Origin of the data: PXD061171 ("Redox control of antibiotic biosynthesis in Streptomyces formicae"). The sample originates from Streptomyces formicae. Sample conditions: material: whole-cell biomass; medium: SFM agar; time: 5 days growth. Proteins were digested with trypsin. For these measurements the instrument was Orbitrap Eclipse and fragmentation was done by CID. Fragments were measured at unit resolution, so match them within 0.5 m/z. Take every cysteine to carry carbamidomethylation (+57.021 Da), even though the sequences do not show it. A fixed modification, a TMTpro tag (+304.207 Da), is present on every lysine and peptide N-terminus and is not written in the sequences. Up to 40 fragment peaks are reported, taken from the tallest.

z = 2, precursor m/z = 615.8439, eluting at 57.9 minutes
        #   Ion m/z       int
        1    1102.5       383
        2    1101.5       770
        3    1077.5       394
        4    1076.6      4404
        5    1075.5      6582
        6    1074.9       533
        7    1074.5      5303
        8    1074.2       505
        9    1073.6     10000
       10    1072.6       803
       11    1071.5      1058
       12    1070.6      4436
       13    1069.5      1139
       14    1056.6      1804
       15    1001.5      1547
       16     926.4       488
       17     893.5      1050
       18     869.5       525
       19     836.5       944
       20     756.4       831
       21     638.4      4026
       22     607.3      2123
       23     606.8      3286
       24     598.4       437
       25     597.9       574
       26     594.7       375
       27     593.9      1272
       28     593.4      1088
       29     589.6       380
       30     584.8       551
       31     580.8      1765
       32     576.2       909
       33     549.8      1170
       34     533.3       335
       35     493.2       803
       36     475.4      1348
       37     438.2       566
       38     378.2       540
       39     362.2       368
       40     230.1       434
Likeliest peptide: GLYPTGYR, probability 99%
Chemical formula: C51[13C]7H88N12[15N]2O15 | Theoretical neutral mass: 1229.6729 Da | Mass error: +0.3 ppm | Matched intensity: 25% | From protein: Putative isobutyryl-CoA mutase, chain B (KY5_5538, A0A291QGA9) | Organism: Streptomyces formicae
Peak annotations: b1 362.2; y3-17 378.2; b2 475.4; y5-17 576.2; y5 593.4; p-18(2+) 606.8; b3 638.4; y6 756.4; b5 836.5; y7 869.5; b6 893.5; b7 1056.6